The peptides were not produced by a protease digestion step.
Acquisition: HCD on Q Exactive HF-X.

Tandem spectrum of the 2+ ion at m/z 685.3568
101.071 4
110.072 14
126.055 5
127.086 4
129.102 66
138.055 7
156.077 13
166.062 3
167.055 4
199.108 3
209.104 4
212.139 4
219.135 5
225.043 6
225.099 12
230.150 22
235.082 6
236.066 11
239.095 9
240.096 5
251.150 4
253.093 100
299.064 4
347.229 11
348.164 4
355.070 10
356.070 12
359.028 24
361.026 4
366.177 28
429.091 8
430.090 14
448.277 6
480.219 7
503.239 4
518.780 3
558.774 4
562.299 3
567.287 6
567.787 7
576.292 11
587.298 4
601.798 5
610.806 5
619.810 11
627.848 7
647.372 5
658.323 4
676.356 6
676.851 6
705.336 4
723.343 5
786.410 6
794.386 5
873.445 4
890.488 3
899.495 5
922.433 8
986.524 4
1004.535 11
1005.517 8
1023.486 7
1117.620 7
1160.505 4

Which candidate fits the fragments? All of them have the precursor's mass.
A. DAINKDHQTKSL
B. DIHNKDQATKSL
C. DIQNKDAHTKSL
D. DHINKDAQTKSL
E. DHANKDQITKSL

D - DHINKDAQTKSL. Matched ions (b and y): 9 for A, 14 for B, 9 for C, 17 for D and 10 for E.

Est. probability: 0.99
Marked peaks: y2 219.135, y3 347.229, y4 448.277, y6 647.372, y8 890.488, y9 1004.535, y10 1117.620, y11++ 627.848, b2 253.093, b3 366.177, b4 480.219, b6 723.343, b7 794.386, b8 922.433, b9 1023.486, b10++ 576.292, b11++ 619.810, y9-H2O 986.524, b2-H2O 235.082, b3-H2O 348.164, b6-H2O 705.336, b9-H2O++ 503.239, b10-H2O++ 567.287, b10-NH3++ 567.787, b11-H2O++ 610.806, a2 225.099, precursor-H2O++ 676.356, precursor-NH3++ 676.851, internal-TK-H2O 212.139, internal-TK 230.150, internal-HI 251.150, immonium Q 101.071, immonium H 110.072